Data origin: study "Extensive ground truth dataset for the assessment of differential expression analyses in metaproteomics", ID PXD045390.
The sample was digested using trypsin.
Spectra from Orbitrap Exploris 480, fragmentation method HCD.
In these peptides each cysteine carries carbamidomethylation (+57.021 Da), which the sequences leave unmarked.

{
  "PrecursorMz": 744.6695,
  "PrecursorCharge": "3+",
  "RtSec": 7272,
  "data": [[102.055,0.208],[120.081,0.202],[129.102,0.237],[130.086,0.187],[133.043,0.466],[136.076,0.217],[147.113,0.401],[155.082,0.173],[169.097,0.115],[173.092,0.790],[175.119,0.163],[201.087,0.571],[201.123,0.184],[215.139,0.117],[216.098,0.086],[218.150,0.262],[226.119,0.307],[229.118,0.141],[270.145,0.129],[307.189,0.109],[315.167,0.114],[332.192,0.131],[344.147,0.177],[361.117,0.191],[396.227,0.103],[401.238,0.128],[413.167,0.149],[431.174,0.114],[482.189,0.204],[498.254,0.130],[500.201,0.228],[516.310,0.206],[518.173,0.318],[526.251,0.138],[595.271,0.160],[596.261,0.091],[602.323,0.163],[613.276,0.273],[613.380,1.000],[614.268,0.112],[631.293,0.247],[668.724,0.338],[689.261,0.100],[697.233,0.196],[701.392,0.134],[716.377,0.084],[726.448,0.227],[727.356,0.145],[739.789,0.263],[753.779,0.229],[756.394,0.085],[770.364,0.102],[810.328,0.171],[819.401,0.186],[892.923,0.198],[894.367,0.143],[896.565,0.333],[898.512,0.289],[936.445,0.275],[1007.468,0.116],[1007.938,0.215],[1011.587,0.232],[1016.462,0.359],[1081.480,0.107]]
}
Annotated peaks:
- 147.113: y1
- 218.150: y2
- 332.192: y3
- 516.310: y5
- 307.189: y6++
- 726.448: y7
- 896.565: y9
- 1011.587: y10
- 819.401: y15++
- 892.923: y16++
- 936.445: y17++
- 1016.462: y18++
- 201.087: b2
- 361.117: b3
- 129.102: y1-H2O
- 130.086: y1-NH3
- 201.123: y2-NH3
- 315.167: y3-NH3
- 1007.468: y18-H2O++
- 1007.938: y18-NH3++
- 173.092: a2
- 396.227: internal PALN
- 102.055: imm. E
- 120.081: imm. F
- 133.043: imm. C(cam)
Likeliest peptide: AECSFVSTDWDGIIPALNAK with a calcium ion in place of two protons (+37.947 Da); the site is not settled
Posterior probability: 90%